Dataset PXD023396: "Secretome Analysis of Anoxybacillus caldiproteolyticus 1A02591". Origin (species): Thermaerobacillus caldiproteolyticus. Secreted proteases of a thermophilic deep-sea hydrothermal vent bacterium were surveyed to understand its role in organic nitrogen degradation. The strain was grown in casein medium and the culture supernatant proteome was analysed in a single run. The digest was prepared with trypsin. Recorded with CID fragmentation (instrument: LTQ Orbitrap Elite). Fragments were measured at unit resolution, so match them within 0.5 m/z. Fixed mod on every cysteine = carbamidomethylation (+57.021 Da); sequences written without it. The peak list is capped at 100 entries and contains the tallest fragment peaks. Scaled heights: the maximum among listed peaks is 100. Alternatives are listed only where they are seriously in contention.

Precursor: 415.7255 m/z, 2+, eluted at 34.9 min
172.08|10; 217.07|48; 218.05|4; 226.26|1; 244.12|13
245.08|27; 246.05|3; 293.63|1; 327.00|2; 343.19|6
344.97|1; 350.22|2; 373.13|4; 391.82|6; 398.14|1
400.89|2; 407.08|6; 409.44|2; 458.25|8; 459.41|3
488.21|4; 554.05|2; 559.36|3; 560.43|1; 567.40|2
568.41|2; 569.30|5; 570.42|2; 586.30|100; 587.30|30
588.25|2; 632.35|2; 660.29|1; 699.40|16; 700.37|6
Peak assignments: a2 (217.07), y2 (244.12), b2 (245.08), y3 (343.19), b3 (373.13), y4 (458.25), y4 isotope (459.41), b4 (488.21), a5 (559.36), y5 (586.30), y6 (699.40), y6 isotope (700.37)
Best hit: MIQDVPK
Confidence: confident, 99%
Runners-up: -
Mods: none
Formula: C36H63N9O11S
Mass error: -0.4 ppm
Intensity explained: 72%
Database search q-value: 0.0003
From protein: Methylmalonyl-CoA/ethylmalonyl-CoA epimerase (HNR31_000122, A0A7W0BXA6)
Residues: 101-107
Taxon: Thermaerobacillus caldiproteolyticus
Observed mass: 829.436 Da
Order not shown by the fragments: P6-K7